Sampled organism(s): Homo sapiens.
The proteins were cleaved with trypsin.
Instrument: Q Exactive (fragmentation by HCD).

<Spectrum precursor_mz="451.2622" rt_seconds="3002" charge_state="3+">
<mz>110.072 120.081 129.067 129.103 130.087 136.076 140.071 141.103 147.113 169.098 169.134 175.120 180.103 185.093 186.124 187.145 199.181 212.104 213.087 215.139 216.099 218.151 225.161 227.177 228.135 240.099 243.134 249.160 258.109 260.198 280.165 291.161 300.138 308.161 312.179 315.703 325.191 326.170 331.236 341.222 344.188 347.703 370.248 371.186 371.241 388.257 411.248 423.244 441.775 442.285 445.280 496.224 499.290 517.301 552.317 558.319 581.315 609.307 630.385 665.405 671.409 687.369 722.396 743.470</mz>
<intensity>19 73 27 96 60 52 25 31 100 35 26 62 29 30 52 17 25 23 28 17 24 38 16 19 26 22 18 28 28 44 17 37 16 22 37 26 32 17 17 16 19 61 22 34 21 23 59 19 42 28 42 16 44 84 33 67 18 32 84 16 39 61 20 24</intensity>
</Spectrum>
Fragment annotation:
  129.103 y1-H2O
  130.087 y1-NH3
  136.076 immonium Y
  147.113 y1
  260.198 y2
  370.248 y3-H2O
  388.257 y3
  496.224 int M(+15.99)K(+57.02)Y
  499.290 y4-H2O
  517.301 y4
  581.315 a4
  609.307 b4
  630.385 y5
  722.396 b5
  743.470 y6
Proposed sequence: LM(+15.99)K(+57.02)YLLEQLK, 40% or (+57.02)-LM(+15.99)KYLLEQLK, 30% or anything else, 30%